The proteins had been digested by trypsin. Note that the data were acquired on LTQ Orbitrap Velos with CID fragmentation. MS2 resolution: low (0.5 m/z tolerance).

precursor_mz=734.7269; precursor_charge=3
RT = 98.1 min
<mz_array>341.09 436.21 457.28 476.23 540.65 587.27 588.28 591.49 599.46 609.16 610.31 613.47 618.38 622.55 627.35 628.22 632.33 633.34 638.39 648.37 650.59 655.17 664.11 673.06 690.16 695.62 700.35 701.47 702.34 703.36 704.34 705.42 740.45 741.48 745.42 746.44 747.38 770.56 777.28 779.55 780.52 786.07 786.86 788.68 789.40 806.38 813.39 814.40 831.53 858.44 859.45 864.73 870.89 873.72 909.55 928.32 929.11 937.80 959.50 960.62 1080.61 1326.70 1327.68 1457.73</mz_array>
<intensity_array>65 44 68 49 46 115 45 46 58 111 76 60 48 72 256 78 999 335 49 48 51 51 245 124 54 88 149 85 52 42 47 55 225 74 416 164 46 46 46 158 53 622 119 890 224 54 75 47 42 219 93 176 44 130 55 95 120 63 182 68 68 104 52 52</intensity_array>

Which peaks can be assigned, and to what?
y4 436.21
y6 +PV 632.33
y7 +L 745.42
y8 +L 858.44
y9 +T 959.50
y14²⁺ 788.68
y16²⁺ +GL 873.72
y17²⁺ +Q 937.80
b5 457.28
b7 +GL 627.35
b8 +L 740.45
b10²⁺ +PN 476.23
b11 +E 1080.61
b12²⁺ +Y 622.55
b13²⁺ +T 673.06
b14 +L 1457.73
b15²⁺ +L 786.07
y14-H2O²⁺ 779.55
b12-H2O²⁺ 613.47
b13-H2O 1326.70
b13-H2O²⁺ 664.11
b7 13C 628.22
y6 13C 633.34
b8 13C 741.48
y7 13C 746.44
y8 13C 859.45
y9 13C 960.62

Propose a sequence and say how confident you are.
1) ASGLQGLLPNEYTLLPVSSDK (very strong)

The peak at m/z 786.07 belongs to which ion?
The peak at m/z 786.07 is assigned to b15²⁺, which represents the first 15 residues (ASGLQGLLPNEYTLL), charge 2+.

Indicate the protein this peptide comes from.
P110 membrane protein (p110, Q600G1, Mesomycoplasma hyopneumoniae), residues 360 to 380.

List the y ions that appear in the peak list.
y4, y6, y7, y8, y9, y14, y16 and y17.